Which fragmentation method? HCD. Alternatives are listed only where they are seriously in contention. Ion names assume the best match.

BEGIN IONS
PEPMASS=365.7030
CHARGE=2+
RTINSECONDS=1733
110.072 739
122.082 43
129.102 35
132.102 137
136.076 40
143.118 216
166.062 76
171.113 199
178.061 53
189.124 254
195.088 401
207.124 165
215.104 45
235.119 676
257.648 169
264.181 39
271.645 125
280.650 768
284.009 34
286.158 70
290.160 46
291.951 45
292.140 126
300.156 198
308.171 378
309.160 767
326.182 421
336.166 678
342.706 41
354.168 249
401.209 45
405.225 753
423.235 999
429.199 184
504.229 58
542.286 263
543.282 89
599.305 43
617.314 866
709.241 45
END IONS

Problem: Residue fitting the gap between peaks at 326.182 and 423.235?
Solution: The step is 97.053; proline (P) has residue mass 97.053 and matches it.

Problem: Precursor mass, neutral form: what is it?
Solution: 729.391 Da, which is the difference m/z − 1.00728 multiplied by 2.

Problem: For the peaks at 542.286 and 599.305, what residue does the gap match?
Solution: The interval measures 57.019 and matches glycine (G), residue mass 57.021.

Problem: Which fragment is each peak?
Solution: 110.072 is imm. H; 132.102 is y1; 143.118 is a2; 171.113 is b2; 189.124 is y2; 195.088 is GH internal; 207.124 is HP-CO internal; 235.119 is HP internal; 271.645 is b5 2+; 280.650 is y5 2+; 290.160 is b3-H2O; 292.140 is GHP internal; 300.156 is b6 2+; 308.171 is b3; 309.160 is y6 2+; 326.182 is y3; 405.225 is b4; 423.235 is y4; 429.199 is GHPH internal; 542.286 is b5; 599.305 is b6; 617.314 is y6

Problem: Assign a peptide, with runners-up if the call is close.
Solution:
  IGHPHGL	0.99